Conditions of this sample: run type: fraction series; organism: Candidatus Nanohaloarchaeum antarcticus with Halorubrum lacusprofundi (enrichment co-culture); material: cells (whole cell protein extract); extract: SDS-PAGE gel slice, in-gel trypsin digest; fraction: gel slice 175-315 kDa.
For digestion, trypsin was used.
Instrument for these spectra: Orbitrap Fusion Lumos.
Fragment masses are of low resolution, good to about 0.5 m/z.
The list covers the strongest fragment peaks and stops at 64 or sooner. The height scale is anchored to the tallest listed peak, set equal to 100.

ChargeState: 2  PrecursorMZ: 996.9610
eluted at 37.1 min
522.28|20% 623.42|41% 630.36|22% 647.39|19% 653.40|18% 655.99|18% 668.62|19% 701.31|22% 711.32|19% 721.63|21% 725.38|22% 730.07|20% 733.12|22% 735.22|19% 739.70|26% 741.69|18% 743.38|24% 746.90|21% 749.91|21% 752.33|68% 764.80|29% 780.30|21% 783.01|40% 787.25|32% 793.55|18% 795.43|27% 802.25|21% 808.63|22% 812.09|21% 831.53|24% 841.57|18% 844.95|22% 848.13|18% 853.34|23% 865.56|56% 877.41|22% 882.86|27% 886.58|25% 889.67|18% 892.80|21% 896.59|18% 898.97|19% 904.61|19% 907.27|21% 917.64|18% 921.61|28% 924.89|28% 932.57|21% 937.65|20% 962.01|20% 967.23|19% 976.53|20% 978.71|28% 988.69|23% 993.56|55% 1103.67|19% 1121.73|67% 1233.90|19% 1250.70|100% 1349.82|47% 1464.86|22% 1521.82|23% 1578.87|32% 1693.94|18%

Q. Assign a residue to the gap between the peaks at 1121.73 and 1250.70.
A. Observed 128.97, residue mass 129.04, matched to glutamate (E).

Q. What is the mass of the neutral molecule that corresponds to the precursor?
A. A neutral mass of 1991.907 Da follows from (m/z − 1.00728) × 2.

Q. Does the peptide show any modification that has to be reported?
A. No, none.

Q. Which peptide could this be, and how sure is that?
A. IADDGGDVEQQIETAFER
Confidence in the match: firm

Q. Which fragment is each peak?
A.
522.28 → y4
623.42 → y5
725.38 → b8-18
733.12 → y12^2
743.38 → b8
752.33 → y6
865.56 → y7
976.53 → y8-17
993.56 → y8
1103.67 → y9-18
1121.73 → y9
1250.70 → y10
1349.82 → y11
1464.86 → y12
1521.82 → y13
1578.87 → y14
1693.94 → y15

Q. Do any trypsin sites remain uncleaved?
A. The peptide contains none.

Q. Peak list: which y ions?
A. y4, y5, y6, y7, y8, y9, y10, y11, y12, y13, y14 and y15.

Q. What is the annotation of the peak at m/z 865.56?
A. Ion: y7. m/z: 865.56. Corresponds to the last 7 residues (IETAFER), charge 1+.

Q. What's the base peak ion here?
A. The ion y10 gives the peak at m/z 1250.70; it corresponds to the last 10 residues (EQQIETAFER), charge 1+.